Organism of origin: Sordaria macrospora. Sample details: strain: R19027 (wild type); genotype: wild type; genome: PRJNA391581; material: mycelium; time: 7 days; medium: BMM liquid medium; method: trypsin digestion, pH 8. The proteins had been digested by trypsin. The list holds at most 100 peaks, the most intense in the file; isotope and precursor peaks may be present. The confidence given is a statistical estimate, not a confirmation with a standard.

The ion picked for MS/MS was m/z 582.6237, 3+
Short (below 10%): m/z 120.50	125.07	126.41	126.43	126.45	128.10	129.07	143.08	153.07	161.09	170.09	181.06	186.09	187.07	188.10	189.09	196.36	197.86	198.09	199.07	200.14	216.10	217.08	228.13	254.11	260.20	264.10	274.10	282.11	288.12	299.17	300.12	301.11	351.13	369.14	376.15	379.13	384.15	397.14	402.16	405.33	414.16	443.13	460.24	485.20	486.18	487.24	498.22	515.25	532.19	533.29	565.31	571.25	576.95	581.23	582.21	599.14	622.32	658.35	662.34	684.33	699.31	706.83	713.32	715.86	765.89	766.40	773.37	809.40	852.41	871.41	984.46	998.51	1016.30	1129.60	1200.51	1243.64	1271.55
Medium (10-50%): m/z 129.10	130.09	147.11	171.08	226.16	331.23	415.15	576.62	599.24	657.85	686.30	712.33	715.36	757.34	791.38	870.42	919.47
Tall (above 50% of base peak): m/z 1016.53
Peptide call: QSTDANLPKEESDAIK, probability 0.99
Modifications: none | Calculated mass: 1744.8479 Da | Share of listed intensity explained: 80% | Bonds covered: 14 of 15 | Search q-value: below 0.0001 | From protein: Biotin carboxylase (SMACR_09567, A0A8S8ZG96) | Location: 2080-2095 | Organism: Sordaria macrospora | Order taken from the database: S12-D13
Ions assigned: 147.11 -> y1, 260.20 -> y2, 331.23 -> y3, 533.29 -> y5, 662.34 -> y6, 791.38 -> y7, 919.47 -> y8, 460.24 -> y8²⁺, 1016.53 -> y9, 1129.60 -> y10, 565.31 -> y10²⁺, 1243.64 -> y11, 622.32 -> y11²⁺, 657.85 -> y12²⁺, 715.36 -> y13²⁺, 765.89 -> y14²⁺, 809.40 -> y15²⁺, 216.10 -> b2, 129.10 -> y1-H2O, 130.09 -> y1-NH3, 773.37 -> y7-H2O, 998.51 -> y9-H2O, 198.09 -> b2-H2O, 199.07 -> b2-NH3, 300.12 -> b3-NH3, 414.16 -> b4-H2O, 415.15 -> b4-NH3, 485.20 -> b5-H2O, 486.18 -> b5-NH3, 599.24 -> b6-H2O, 712.33 -> b7-H2O, 713.32 -> b7-NH3, 699.31 -> b13-H2O²⁺, 188.10 -> a2, 576.62 -> p-H2O³⁺, 161.09 -> int(ST-CO), 171.08 -> int(ST-H2O), 186.09 -> int(AN), 187.07 -> int(DA), 189.09 -> int(ST), 200.14 -> int(NL-CO), 217.08 -> int(TD), 226.16 -> int(PK), 228.13 -> int(NL), 274.10 -> int(SDA), 288.12 -> int(TDA), 299.17 -> int(ANL), 301.11 -> int(DAN), 402.16 -> int(TDAN), 686.30 -> int(PKEESD), 576.95 -> p-H2O³⁺ iso1, 658.35 -> y12²⁺ iso1, 715.86 -> y13²⁺ iso1